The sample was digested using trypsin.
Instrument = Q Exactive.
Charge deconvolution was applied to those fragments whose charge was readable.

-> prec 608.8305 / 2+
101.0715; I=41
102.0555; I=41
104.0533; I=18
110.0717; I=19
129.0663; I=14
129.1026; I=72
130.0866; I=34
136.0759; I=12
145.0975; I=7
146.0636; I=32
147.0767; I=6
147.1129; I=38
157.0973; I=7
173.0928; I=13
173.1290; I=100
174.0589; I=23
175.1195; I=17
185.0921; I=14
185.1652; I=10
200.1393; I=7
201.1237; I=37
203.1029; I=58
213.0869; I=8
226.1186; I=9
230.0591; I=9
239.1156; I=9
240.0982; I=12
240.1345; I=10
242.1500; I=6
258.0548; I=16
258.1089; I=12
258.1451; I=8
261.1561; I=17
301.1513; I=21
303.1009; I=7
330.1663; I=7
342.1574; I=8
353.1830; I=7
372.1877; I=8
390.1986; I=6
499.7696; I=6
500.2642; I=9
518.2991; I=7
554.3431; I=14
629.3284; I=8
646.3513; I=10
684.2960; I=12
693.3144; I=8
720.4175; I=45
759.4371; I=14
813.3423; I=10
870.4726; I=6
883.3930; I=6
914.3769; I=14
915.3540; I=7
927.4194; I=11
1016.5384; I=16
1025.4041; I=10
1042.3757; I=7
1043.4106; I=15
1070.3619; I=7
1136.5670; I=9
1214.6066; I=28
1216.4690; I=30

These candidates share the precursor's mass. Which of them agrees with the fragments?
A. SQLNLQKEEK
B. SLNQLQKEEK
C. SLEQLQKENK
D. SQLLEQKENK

Candidate C.

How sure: near certain
Fragment matches:
ion	m/z
Imm-Q	101.0715
Imm-E	102.0555
y1-H2O	129.1026
y1-NH3	130.0866
y1	147.1129
a2	173.1290
b2	201.1237
y2	261.1561
b3	330.1663
y3-H2O	372.1877
y3	390.1986
y8-H2O(2+)	499.7696
y8-NH3(2+)	500.2642
y4	518.2991
y5-NH3	629.3284
y5	646.3513
y6	759.4371
y7-NH3	870.4726
y8	1016.5384